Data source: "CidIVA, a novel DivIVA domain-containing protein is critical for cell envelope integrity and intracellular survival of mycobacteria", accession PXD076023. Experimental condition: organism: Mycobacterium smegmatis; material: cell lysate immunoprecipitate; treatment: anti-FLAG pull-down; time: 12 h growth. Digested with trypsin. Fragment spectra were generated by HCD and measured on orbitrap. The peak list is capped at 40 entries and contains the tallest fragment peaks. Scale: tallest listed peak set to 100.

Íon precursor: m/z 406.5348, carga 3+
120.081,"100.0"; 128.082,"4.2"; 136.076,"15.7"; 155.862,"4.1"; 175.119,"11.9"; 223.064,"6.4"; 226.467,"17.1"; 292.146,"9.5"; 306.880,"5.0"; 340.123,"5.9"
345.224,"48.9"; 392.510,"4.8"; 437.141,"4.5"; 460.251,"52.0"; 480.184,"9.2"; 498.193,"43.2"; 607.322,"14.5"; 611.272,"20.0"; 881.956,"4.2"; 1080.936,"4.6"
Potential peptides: {"ASHSDIFDGIR": "99%"}
Modified residues: none | Molecular formula: C52H80N16O18 | Calculated monoisotopic mass: 1216.5836 Da | Precursor mass error: -0.9 ppm | Backbone bonds with an ion: 5 of 10 | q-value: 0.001 | Precursor neutral mass: 1216.583 Da | Stretches of unproven order: A1-D5, G9-I10
Peak identities: imm(F) 120.081 | y1 175.119 | internal HSD 340.123 | y3 345.224 | y4 460.251 | b5-H2O 480.184 | b5 498.193 | y5 607.322 | b6 611.272